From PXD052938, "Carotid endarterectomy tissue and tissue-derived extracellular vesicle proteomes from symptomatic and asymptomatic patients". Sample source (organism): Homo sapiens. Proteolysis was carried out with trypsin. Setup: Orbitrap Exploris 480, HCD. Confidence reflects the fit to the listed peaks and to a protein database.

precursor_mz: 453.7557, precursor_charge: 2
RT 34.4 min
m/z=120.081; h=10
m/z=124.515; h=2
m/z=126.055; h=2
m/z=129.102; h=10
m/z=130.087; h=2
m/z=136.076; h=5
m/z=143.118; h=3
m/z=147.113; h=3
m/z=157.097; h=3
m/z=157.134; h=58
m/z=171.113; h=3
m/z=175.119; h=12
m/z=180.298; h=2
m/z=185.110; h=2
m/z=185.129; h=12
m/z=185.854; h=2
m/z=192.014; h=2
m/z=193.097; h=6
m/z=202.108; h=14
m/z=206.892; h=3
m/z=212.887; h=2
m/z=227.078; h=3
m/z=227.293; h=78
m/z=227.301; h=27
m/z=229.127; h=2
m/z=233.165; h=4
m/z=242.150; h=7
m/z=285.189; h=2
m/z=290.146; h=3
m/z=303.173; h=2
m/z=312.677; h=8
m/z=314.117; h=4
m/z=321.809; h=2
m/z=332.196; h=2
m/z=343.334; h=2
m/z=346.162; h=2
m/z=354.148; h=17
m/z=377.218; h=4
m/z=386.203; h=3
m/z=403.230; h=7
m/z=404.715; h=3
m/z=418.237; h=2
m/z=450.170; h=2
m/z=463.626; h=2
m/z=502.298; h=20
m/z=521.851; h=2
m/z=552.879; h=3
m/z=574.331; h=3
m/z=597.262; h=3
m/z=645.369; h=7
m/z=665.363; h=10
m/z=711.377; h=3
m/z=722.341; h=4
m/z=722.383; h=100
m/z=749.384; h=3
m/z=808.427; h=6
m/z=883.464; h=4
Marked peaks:
- 136.076: immonium Y
- 143.118: internal LG-CO
- 157.134: a2
- 171.113: internal LG
- 175.119: y1
- 185.129: b2
- 242.150: b3
- 290.146: y2
- 386.203: y3-NH3
- 403.230: y3
- 418.237: y7^2+
- 502.298: y4
- 665.363: y5
- 722.383: y6
ID: ALGYVLDR, almost certain, 99%
PTMs: none | Monoisotopic mass: 905.4971 Da | Precursor error: -0.2 ppm | Bonds covered: 7 of 7 | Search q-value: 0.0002 | From protein: Inositol polyphosphate-5-phosphatase A (INPP5A, Q14642) | Organism: Homo sapiens | Observed mass: 905.497 Da